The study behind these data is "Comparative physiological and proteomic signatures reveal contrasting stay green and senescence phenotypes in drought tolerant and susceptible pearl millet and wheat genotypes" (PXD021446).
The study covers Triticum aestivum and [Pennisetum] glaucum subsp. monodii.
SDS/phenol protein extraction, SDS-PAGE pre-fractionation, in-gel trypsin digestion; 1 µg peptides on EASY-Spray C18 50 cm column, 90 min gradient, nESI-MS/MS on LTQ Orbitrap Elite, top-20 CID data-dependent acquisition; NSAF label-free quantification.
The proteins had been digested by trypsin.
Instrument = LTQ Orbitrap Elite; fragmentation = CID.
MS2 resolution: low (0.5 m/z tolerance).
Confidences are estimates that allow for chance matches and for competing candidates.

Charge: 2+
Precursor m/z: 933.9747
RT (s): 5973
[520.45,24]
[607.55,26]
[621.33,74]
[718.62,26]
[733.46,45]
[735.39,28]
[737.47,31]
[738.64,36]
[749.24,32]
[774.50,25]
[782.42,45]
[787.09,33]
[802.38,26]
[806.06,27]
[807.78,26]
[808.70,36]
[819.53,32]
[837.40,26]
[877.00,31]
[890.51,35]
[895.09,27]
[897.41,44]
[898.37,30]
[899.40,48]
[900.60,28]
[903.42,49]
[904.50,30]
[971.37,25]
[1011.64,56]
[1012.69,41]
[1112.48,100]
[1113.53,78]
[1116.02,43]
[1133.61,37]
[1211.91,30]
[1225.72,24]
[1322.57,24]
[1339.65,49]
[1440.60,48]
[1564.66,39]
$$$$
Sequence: ELAITNLTNYLTEESR (0.99)
Calculated mass: 1865.9371 Da
Intensity explained: 42%
Bond coverage: 8 of 15
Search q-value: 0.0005
Observed mass: 1865.935 Da
Order not shown by the fragments: E1-I4, T12-R16
Explained peaks: 621.33 y5 | 737.47 b7-18 | 897.41 y7 | 898.37 y7 isotope | 1011.64 y8 | 1012.69 y8 isotope | 1112.48 y9 | 1113.53 y9 isotope | 1133.61 b10 | 1225.72 y10 | 1322.57 y11-17 | 1339.65 y11 | 1440.60 y12